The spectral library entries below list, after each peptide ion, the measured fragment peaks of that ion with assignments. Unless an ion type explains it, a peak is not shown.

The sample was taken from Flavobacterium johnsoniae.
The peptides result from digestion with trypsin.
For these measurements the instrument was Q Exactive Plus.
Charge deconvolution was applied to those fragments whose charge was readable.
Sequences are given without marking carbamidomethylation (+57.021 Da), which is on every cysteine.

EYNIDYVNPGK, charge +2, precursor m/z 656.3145
102.055 : 27 <a1> / 129.102 : 100 <y1-H2O> / 136.075 : 63 <imm(Y)> / 147.113 : 36 <y1> / 204.132 : 19 <y2> / 265.117 : 37 <a2> / 301.185 : 93 <y3> / 389.141 : 60 <b3-H2O> / 415.225 : 33 <y4> / 792.385 : 68 <y7>
Estimated probability: 0.99

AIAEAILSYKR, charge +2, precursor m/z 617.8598
86.097 : 78 <imm(L/I)> / 136.076 : 38 <imm(Y)> / 157.134 : 87 <a2> / 175.119 : 22 <y1> / 185.128 : 62 <b2> / 201.087 : 18 <int AE> / 256.165 : 25 <b3> / 272.124 : 33 <int AEA> / 385.210 : 9 <b4> / 525.802 : 13 <y9^2> /
553.306 : 31 <y4> / 666.392 : 62 <y5> / 779.483 : 34 <y6> / 850.510 : 38 <y7> / 979.553 : 28 <y8> / 1050.593 : 100 <y9>
Estimated probability: 0.99